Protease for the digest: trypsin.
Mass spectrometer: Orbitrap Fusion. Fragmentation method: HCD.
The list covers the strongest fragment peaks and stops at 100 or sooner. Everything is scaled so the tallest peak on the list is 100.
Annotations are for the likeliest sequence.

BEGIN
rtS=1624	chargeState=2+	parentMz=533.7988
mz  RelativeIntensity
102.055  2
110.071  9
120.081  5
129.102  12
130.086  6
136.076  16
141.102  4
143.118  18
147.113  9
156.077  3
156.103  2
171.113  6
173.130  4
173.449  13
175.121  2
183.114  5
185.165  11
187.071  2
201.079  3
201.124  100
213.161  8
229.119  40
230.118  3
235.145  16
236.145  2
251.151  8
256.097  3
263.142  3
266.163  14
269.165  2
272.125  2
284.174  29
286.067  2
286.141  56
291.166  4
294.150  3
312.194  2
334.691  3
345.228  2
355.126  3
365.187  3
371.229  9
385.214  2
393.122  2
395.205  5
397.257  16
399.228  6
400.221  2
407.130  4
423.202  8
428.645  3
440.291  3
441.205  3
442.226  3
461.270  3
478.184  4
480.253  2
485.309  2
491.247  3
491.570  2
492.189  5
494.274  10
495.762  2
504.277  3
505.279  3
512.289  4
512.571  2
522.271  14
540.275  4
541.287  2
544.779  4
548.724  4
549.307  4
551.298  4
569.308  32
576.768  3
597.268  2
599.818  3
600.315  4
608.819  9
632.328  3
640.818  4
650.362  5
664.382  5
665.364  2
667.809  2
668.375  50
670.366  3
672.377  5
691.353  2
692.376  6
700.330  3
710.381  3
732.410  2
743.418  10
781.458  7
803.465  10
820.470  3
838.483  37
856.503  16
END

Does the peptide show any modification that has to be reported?
None to report.

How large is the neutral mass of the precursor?
1065.583 Da; that is (m/z − 1.00728) times 2.

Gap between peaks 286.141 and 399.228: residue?
Taking the difference yields 113.087, in agreement with leucine or isoleucine (L/I), residue mass 113.084.

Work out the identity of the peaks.
  147.113 y1
  284.174 y2
  397.257 y3
  512.289 y4
  569.308 y5
  668.375 y6
  334.691 y6²⁺
  781.458 y7
  838.483 y8
  229.119 b2
  286.141 b3
  399.228 b4
  129.102 y1-H2O
  130.086 y1-NH3
  266.163 y2-H2O
  494.274 y4-H2O
  551.298 y5-H2O
  650.362 y6-H2O
  820.470 y8-H2O
  201.124 a2
  371.229 a4
  143.118 internal LG-CO
  171.113 internal LG
  185.165 internal IV-CO
  213.161 internal IV
  251.151 internal LH
  272.125 internal VGD
  423.202 internal GDLH
  110.071 immonium H

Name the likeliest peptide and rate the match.
1. DLGIVGDLHK (prob. 99%)

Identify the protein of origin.
Electron transfer flavoprotein FAD-binding domain protein (etfA, D5RDU7), residues 366 to 375.

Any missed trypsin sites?
Zero missed sites.

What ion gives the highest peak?
The peak at m/z 201.124 comes from a2, that is, the first 2 residues (DL), charge 1+, minus CO.

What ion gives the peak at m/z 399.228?
Peak m/z 399.228 -> b4: the first 4 residues (DLGI), charge 1+.